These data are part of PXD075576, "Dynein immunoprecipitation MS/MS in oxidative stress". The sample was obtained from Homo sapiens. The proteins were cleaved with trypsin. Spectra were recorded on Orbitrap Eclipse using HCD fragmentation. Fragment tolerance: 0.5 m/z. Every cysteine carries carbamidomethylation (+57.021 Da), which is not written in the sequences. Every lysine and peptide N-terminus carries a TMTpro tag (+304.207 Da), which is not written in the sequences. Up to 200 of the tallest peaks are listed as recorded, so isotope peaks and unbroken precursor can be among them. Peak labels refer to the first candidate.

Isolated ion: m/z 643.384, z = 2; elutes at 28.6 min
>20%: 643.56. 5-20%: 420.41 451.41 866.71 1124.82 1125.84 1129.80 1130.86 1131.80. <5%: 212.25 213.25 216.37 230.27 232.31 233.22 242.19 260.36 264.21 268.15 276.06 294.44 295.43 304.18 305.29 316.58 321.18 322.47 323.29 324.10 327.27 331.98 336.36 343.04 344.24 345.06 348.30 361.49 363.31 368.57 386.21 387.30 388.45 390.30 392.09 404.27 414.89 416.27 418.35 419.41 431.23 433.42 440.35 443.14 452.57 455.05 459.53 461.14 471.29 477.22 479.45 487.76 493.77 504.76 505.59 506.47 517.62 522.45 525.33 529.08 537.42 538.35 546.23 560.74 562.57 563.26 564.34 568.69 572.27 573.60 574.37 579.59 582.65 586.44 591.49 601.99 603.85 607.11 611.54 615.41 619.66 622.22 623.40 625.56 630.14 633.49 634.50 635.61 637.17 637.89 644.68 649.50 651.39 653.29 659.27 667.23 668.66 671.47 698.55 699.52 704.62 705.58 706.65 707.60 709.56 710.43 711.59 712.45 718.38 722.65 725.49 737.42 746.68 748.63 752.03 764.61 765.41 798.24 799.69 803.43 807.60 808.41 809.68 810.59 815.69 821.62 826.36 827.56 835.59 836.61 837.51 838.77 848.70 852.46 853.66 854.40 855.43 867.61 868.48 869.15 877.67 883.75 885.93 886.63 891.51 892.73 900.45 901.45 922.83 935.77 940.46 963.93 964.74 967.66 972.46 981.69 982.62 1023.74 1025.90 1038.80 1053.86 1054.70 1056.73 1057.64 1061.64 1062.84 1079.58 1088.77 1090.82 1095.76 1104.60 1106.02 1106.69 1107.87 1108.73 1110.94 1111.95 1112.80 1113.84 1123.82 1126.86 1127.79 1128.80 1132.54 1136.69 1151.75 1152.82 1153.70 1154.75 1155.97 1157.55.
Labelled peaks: 451.41: y1 | 522.45: y2 | 722.65: y4 | 809.68: y5 | 866.71: y6 | 420.41: b1 | 764.61: b5 | 835.59: b6 | 591.49: y3-H2O | 705.58: y4-NH3 | 848.70: y6-H2O | 807.60: a6 | 452.57: y1 M+1 | 765.41: b5 M+1 | 810.59: y5 M+1 | 836.61: b6 M+1 | 867.61: y6 M+1
Rank 1: DGSLSAK, probability 75%; DGSSLAK, probability 10%
The peaks leave doubt about the order of one residue pair.